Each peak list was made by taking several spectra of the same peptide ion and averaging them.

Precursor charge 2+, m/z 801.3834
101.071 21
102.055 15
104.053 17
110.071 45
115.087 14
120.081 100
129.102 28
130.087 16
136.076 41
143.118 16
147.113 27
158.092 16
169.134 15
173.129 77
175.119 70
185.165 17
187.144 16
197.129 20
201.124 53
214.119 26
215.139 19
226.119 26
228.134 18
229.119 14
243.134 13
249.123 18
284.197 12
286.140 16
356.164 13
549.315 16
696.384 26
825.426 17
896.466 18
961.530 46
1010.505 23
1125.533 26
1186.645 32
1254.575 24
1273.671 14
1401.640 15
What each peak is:
175.119 y1
549.315 y5
696.384 y6
825.426 y7
896.466 y8
1010.505 y9
1125.533 y10
1254.575 y11
1401.640 y12
201.124 b2
158.092 y1-NH3
173.129 a2
228.134 GLG internal
102.055 imm. E
120.081 imm. F
Rank 1: SLFEDNAEFGLGFR
Conf.: almost certain
Competing matches: -
PTMs: none | Protein match: Probable pyruvate-flavodoxin oxidoreductase (ydbK, P52647) | Protein positions: 874-887 | Species: Escherichia coli | Residues the ladder does not order: S1-L2, G10-F13

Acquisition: Sample: Escherichia coli. Fragmentation was done with HCD.